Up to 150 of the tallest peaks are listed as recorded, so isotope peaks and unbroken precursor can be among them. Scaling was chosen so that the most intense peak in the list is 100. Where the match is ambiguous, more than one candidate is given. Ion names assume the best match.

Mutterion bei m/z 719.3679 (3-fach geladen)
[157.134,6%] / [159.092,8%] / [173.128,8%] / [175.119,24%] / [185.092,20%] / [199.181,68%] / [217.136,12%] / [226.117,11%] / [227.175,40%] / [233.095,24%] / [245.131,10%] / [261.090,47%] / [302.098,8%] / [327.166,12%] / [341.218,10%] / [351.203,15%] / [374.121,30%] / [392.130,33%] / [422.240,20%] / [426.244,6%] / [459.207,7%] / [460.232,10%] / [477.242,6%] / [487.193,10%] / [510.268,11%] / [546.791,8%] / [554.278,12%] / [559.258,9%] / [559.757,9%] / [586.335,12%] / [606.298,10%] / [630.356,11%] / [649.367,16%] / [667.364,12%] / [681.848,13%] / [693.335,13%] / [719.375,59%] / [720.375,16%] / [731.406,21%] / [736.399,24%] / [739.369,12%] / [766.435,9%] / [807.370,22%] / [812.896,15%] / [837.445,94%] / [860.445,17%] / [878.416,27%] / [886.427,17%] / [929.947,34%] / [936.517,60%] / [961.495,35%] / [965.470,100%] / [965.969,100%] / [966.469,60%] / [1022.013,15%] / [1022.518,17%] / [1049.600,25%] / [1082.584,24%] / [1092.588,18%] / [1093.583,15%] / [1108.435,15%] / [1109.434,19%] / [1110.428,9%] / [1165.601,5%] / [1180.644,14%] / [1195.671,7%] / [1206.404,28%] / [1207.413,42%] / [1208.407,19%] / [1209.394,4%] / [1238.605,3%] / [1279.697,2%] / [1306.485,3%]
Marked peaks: 175.12: y1 | 606.30: y6 | 693.34: y7 | 878.42: y9 | 681.85: y13^2 | 739.37: y14^2 | 812.90: y15^2 | 886.43: y16^2 | 929.95: y17^2 | 965.47: y18^2 | 1022.01: y19^2 | 227.18: b2 | 1165.60: b10 | 199.18: a2 | 965.97: y18^2+i | 966.47: y18^2+2i | 1022.52: y19^2+i
Plausible peptides:
1. LLASFFDRNTLANSCGTGIR: very strong
Mods: none; Formula: C93H150N28O29S; Theoretical neutral mass: 2155.0844 Da; Error: -1.2 ppm; Bonds covered: 12 of 19; Protein match: Nucleus accumbens-associated protein 1 (Nacc1, Q7TSZ8); Taxon: Mus musculus; Observed mass: 2155.082 Da

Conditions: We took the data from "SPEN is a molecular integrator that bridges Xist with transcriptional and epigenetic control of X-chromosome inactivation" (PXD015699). Sample source (organism): Mus musculus. Conditions of this sample: material: nuclear extract; extract: GFP-trap immunoprecipitate. Proteolysis: trypsin. The spectra come from Q Exactive HF-X, and fragmentation was by HCD.